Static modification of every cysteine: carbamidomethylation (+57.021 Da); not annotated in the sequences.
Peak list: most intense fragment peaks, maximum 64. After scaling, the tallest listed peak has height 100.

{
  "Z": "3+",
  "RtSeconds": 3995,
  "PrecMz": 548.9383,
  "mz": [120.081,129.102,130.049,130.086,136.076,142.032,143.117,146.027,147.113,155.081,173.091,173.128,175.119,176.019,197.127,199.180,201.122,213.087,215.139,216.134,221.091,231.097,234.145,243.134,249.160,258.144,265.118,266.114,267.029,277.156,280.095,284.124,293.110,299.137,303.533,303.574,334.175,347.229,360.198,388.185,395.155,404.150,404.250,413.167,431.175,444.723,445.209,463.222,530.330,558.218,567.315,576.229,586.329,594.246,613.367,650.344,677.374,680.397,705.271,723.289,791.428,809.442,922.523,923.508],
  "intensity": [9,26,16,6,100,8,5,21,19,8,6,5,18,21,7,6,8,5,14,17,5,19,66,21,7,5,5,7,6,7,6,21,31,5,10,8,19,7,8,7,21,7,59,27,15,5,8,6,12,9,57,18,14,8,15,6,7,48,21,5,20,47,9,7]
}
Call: EATEYEIELYGISK
Confidence: 0.95
Lower-ranked matches: n/a
PTMs: none
Precursor error: +0.0 ppm
Explained intensity: 69%
Cleavages seen: 10 of 13
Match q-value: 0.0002
Organism: Homo sapiens
Neutral mass: 1643.793 Da
Residues whose order the peaks leave open: E1-E4
Annotated peaks:
136.076 → imm Y
234.145 → y2
404.250 → y4
567.315 → y5
680.397 → y6
809.442 → y7
413.167 → b4-H2O
129.102 → y1-H2O
284.124 → b3-H2O
243.134 → internal EI
705.271 → b6-H2O
791.428 → y7-H2O
231.097 → internal TE
147.113 → y1
334.175 → internal LYG
576.229 → b5-H2O
216.134 → y2-H2O
431.175 → b4
215.139 → internal EI-CO
922.523 → y8
594.246 → b5
201.122 → internal IS
249.160 → internal LY-CO
347.229 → y3
277.156 → internal LY
130.086 → y1-NH3
173.091 → a2
463.222 → internal ELYG
173.128 → internal IS-CO
213.087 → internal TE-H2O
221.091 → internal YG
258.144 → internal GIS
723.289 → b6

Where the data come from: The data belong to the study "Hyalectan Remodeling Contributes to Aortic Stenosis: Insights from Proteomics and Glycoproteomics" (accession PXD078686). In terms of species, the sample is from Homo sapiens. Experimental condition: material: aortic valve leaflet; extract: 4 M guanidine hydrochloride extract (core matrisome), deglycosylated. Digestion: trypsin. Recorded with HCD fragmentation (instrument: Q Exactive HF).